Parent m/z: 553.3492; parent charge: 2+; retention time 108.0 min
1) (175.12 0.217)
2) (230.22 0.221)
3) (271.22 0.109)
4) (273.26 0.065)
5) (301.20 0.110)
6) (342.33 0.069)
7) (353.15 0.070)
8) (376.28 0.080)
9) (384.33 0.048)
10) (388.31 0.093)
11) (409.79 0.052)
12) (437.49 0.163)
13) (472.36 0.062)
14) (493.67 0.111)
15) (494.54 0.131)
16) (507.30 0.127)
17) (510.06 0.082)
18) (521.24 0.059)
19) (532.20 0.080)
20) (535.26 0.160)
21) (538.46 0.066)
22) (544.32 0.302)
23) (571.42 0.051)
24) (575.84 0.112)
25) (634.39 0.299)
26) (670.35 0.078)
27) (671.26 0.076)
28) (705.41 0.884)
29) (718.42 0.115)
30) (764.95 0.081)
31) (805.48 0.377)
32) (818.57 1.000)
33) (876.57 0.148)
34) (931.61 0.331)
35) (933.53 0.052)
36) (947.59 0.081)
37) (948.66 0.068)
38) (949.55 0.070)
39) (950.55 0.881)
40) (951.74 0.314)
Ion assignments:
175.12: y1
472.36: y4
571.42: y5
718.42: y6
805.48: y7
301.20: b1
388.31: b2
535.26: b3
634.39: b4
705.41: b5
818.57: b6
931.61: b7
271.22: y2-NH3
384.33: y3-NH3
273.26: a1
507.30: a3
544.32: parent-H2O 2+
Interpretation: [+229.1629]-ASFVALIR
Probability correct: 0.99
Modified residues: a TMT 6/10/11-plex tag on the N-terminus; Molecular formula: C49[13C]4H89N12[15N]O12; Monoisotopic mass: 1104.6858 Da; Precursor mass error: -1.8 ppm; Matched intensity: 58%; Bonds covered: 7 of 7; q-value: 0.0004; Protein: HECT E3 ubiquitin ligase (PAPYR_1323, A0ABQ8UTH5); Species: Paratrimastix pyriformis; Order not fixed by the main ion series: none

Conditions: Material from Paratrimastix pyriformis was analysed. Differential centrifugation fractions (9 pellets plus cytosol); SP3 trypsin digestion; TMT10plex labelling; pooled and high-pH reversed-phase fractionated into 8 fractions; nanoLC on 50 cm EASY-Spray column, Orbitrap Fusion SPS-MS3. Sample conditions: material: cells; tmt channels: differential centrifugation subcellular fractions (LOPIT). The protease used was trypsin. Instrument: Orbitrap Fusion (fragmentation by CID). MS2 resolution: low (0.5 m/z tolerance).